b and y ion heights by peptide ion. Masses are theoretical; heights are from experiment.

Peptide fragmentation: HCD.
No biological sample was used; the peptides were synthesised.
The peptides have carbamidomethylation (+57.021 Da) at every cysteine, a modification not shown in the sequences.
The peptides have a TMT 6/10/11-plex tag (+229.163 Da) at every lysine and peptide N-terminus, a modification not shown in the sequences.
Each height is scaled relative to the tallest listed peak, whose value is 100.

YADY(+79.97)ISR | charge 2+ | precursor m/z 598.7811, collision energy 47
- 175.119 <49> = y1
- 262.151 <15> = y2
- 375.235 <5> = y3
- 393.234 <20> = b1
- 464.271 <15> = b2
- 579.298 <100> = b3
- 618.265 <17> = y4
- 733.292 <3> = y5
- 804.329 <6> = y6
- 822.327 <12> = b4

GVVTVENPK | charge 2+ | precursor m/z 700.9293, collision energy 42
- 287.192 <37> = b1
- 376.276 <26> = y1
- 386.260 <70> = b2
- 473.328 <100> = y2
- 485.328 <43> = b3
- 586.376 <55> = b4
- 587.371 <22> = y3
- 685.445 <25> = b5
- 716.414 <16> = y4
- 814.487 <34> = b6
- 815.482 <8> = y5
- 916.530 <10> = y6
- 928.530 <24> = b7
- 1015.599 <7> = y7
- 1025.583 <2> = b8

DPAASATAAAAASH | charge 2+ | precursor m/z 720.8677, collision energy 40
- 156.077 <100> = y1
- 243.109 <44> = y2
- 314.146 <12> = y3
- 345.197 <49> = b1
- 385.183 <8> = y4
- 442.250 <3> = b2
- 456.220 <5> = y5
- 513.287 <12> = b3
- 527.257 <2> = y6
- 584.324 <22> = b4
- 598.294 <1> = y7
- 671.356 <16> = b5
- 742.393 <15> = b6
- 843.441 <13> = b7
- 914.478 <13> = b8
- 985.515 <15> = b9
- 1056.552 <11> = b10
- 1127.589 <7> = b11
- 1198.627 <2> = b12

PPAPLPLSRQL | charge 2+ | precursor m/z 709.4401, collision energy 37
- 260.160 <8> = y2
- 327.223 <14> = b1
- 416.262 <6> = y3
- 424.276 <4> = b2
- 495.313 <59> = b3
- 503.294 <6> = y4
- 546.332 <2> = y10 2+
- 579.863 <60> = b9 2+
- 592.366 <4> = b4
- 616.378 <3> = y5
- 643.893 <16> = b10 2+
- 705.450 <100> = b5
- 713.430 <25> = y6
- 802.502 <5> = b6
- 826.515 <3> = y7
- 915.586 <24> = b7
- 923.567 <50> = y8
- 994.604 <10> = y9
- 1002.619 <7> = b8
- 1091.657 <85> = y10

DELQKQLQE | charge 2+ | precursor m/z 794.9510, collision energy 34
- 276.119 <5> = y2
- 345.197 <43> = b1
- 474.240 <41> = b2
- 536.824 <39> = b5 2+
- 587.324 <28> = b3
- 600.853 <100> = b6 2+
- 657.395 <51> = b7 2+
- 715.382 <28> = b4
- 721.424 <46> = b8 2+
- 874.520 <17> = y5
- 1002.578 <7> = y6
- 1072.640 <4> = b5
- 1115.662 <7> = y7
- 1200.699 <4> = b6
- 1244.705 <6> = y8